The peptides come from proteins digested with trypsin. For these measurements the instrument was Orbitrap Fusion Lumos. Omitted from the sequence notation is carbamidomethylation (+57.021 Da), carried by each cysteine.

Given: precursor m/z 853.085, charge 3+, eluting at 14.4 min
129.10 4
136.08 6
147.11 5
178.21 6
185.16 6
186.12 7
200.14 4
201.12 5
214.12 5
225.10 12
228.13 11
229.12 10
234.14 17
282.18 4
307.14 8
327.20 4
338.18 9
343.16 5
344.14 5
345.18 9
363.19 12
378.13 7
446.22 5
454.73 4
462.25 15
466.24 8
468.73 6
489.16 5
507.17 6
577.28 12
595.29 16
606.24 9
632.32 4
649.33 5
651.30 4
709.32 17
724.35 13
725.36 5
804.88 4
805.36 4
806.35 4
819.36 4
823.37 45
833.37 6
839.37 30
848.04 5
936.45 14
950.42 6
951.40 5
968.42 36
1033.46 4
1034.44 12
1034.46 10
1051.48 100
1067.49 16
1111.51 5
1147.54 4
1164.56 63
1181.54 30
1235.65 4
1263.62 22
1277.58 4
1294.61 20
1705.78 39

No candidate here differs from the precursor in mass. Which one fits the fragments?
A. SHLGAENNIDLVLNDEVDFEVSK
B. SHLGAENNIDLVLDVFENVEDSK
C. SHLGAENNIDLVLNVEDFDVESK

C

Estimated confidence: secure
Peak labels: y1-18 (129.10) | y1 (147.11) | int(NV-28) (186.12) | int(NI-28) (200.14) | int(ID-28) (201.12) | int(NV) (214.12) | b2 (225.10) | int(NI) (228.13) | int(ID) (229.12) | y2 (234.14) | int(VLN) (327.20) | b3 (338.18) | int(NID) (343.16) | int(VED) (344.14) | y3-18 (345.18) | y3 (363.19) | int(DFD) (378.13) | y4 (462.25) | b5 (466.24) | b9^2 (468.73) | int(EDFD) (507.17) | y5 (577.28) | b6 (595.29) | b12^2 (632.32) | b7 (709.32) | y6 (724.35) | b8-18 (805.36) | b8-17 (806.35) | b8 (823.37) | y7 (839.37) | b9 (936.45) | y8-18 (950.42) | y8-17 (951.40) | y8 (968.42) | b10-18 (1033.46) | b10-17 (1034.46) | b10 (1051.48) | y9 (1067.49) | b11-17 (1147.54) | b11 (1164.56) | y10 (1181.54) | b12 (1263.62) | y11-17 (1277.58) | y11 (1294.61)